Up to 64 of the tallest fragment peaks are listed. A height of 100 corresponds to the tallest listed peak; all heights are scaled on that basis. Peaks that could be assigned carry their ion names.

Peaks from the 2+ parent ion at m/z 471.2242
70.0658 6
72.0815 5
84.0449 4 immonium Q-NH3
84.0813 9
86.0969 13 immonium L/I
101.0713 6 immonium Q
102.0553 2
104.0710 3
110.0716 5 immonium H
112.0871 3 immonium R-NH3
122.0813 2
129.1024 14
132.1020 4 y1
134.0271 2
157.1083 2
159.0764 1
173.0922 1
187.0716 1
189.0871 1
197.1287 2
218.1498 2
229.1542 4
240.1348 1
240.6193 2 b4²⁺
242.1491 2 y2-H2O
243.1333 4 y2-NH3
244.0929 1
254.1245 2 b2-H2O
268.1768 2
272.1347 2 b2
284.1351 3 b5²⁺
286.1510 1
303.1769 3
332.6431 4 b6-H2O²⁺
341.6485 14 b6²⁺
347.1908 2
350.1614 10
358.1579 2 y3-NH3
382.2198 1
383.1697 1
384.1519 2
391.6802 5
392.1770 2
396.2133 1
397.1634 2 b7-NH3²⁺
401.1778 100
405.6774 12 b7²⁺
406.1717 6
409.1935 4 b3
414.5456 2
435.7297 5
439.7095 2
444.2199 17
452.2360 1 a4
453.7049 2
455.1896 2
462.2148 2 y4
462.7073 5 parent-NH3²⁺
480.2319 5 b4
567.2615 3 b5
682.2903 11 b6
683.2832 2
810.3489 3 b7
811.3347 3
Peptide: RDHASDQL
Reliability: very strong, 99%
Modifications: none
Formula: C37H60N14O15
Calculated monoisotopic mass: 940.4363 Da
Bond coverage: 6 of 7
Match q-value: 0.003
Protein: C-terminal-binding protein 1 (CTBP1, Q13363)
Position in protein: 433-440

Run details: The sample is from Homo sapiens. Conditions of this sample: strain: HMy2.C1R transfected with HLA-B*40:02; material: B lymphoblastoid cells; extract: HLA class I-bound peptides (W6/32 immunoaffinity, acid elution). Measurement was carried out with no protease digestion. Fragmentation by HCD; spectra measured on Q Exactive.